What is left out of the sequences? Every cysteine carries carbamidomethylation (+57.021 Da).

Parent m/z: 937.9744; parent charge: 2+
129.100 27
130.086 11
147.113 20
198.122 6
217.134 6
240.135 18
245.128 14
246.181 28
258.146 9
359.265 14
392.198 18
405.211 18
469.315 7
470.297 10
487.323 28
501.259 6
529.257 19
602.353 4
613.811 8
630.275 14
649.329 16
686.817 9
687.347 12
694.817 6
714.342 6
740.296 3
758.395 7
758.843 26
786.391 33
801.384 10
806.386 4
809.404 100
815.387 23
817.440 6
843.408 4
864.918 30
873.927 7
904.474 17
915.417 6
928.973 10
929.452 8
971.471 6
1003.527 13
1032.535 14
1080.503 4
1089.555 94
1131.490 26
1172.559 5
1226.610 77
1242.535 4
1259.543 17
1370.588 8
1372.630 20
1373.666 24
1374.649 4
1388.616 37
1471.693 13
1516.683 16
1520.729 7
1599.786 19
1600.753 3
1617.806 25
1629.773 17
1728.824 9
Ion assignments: 809.404 y14^2; 1089.555 y10; 1226.610 y11; 1388.616 b12; 786.391 b6; 864.918 b15^2; 487.323 y4; 246.181 y2; 758.843 b13^2; 1617.806 y14; 1373.666 y12; 815.387 b14^2; 147.113 y1; 1599.786 y14-18; 529.257 internal PFFH; 240.135 b2-18; 392.198 internal PFF; 904.474 y8; 1629.773 b14; 649.329 b5; 1516.683 b13; 245.128 internal PF; 359.265 y3; 1032.535 y9; 687.347 y12^2; 130.086 y1-17; 928.973 parent-18^2; 470.297 y4-17; 258.146 b2; 1728.824 b15; 613.811 y11^2; 1370.588 b12-18; 929.452 parent-17^2; 758.395 a6; 873.927 y15^2; 1520.729 y13; 469.315 y4-18; 971.471 b8; 817.440 y7; 694.817 b12^2; 217.134 internal PF-28; 1172.559 b10; 806.386 b14-18^2; 602.353 y5; 843.408 b7; 1600.753 y14-17
Putative peptide: KEPFFHGQSNTDQLVK, probability 99%
Formula: C84H127N23O26
Mass error: +1.1 ppm
Matched intensity: 81%
Protein: Casein kinase II subunit alpha (SMACR_02854, A0A8S8ZX55)
Position in protein: 222-237
Taxon: Sordaria macrospora
Neutral mass: 1873.934 Da

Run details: Sample organism: Sordaria macrospora. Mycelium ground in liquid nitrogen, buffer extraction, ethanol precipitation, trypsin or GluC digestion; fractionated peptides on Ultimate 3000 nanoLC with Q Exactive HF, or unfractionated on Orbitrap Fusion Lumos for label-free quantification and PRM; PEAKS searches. Recorded for this sample: strain: R19027 (wild type); genotype: wild type; genome: PRJNA391581; material: mycelium; time: 7 days; medium: BMM liquid medium; method: trypsin digestion, pH 8. The peptides result from digestion with trypsin.